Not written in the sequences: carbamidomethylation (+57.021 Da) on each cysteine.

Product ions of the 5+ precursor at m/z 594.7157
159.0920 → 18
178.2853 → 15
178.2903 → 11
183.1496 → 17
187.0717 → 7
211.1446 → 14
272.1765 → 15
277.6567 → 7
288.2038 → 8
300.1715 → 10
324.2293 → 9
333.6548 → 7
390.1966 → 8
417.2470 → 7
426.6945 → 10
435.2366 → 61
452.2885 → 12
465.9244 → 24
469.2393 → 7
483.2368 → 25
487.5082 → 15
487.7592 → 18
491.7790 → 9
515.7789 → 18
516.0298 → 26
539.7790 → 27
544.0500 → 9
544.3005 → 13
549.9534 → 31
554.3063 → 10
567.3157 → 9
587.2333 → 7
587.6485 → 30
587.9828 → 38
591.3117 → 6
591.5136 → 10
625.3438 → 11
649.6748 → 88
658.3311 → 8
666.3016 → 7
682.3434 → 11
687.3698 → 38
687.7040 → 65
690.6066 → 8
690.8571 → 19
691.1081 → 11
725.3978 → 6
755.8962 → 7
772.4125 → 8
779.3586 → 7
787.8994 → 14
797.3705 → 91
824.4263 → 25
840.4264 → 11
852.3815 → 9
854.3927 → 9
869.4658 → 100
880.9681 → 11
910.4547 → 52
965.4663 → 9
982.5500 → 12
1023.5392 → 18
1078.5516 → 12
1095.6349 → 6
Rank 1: PLLQDDDIIWIHDYHLLPFAHELR, probability 99%
Molecular formula: C140H205N35O37; Intensity explained: 73%; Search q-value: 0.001; Protein: Trehalose-6-phosphate synthase (otsA, Q8XCE7); Residues: 119-142; Organism: Escherichia coli; Measured neutral mass: 2968.542 Da; Specificity: one end was not made by the enzyme
Fragment annotation:
159.0920 → 18 immonium W
178.2853 → 15 n/a
178.2903 → 11 n/a
183.1496 → 17 a2
187.0717 → 7 n/a
211.1446 → 14 b2
272.1765 → 15 internal IW-CO
277.6567 → 7 y4²⁺
288.2038 → 8 y2
300.1715 → 10 internal IW
324.2293 → 9 b3
333.6548 → 7 n/a
390.1966 → 8 n/a
417.2470 → 7 y3
426.6945 → 10 n/a
435.2366 → 61 y7²⁺
452.2885 → 12 b4
465.9244 → 24 y11³⁺
469.2393 → 7 n/a
483.2368 → 25 n/a
487.5082 → 15 n/a
487.7592 → 18 n/a
491.7790 → 9 y8²⁺
515.7789 → 18 n/a
516.0298 → 26 n/a
539.7790 → 27 n/a
544.0500 → 9 n/a
544.3005 → 13 n/a
549.9534 → 31 y13³⁺
554.3063 → 10 y4
567.3157 → 9 b5
587.2333 → 7 n/a
587.6485 → 30 y14³⁺
587.9828 → 38 y14³⁺ M+1
591.3117 → 6 precursor-NH3⁵⁺
591.5136 → 10 precursor-NH3⁵⁺ M+1
625.3438 → 11 y5
649.6748 → 88 y15³⁺
658.3311 → 8 n/a
666.3016 → 7 n/a
682.3434 → 11 b6
687.3698 → 38 y16³⁺
687.7040 → 65 y16³⁺ M+1
690.6066 → 8 n/a
690.8571 → 19 n/a
691.1081 → 11 n/a
725.3978 → 6 n/a
755.8962 → 7 y12²⁺
772.4125 → 8 y6
779.3586 → 7 b7-H2O
787.8994 → 14 b13²⁺
797.3705 → 91 b7
824.4263 → 25 y13²⁺
840.4264 → 11 n/a
852.3815 → 9 n/a
854.3927 → 9 n/a
869.4658 → 100 y7
880.9681 → 11 y14²⁺
910.4547 → 52 b8
965.4663 → 9 n/a
982.5500 → 12 y8
1023.5392 → 18 b9
1078.5516 → 12 n/a
1095.6349 → 6 y9

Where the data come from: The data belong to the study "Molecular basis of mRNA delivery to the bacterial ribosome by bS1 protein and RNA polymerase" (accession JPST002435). Taxonomy: Escherichia coli. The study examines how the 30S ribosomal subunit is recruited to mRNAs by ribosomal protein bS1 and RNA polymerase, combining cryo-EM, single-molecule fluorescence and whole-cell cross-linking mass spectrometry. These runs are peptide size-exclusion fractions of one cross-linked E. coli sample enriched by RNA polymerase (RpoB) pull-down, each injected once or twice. Recorded for this sample: fraction: peptide SEC fraction 6. Enzyme: trypsin. Instrument: Orbitrap Fusion Lumos (fragmentation by HCD).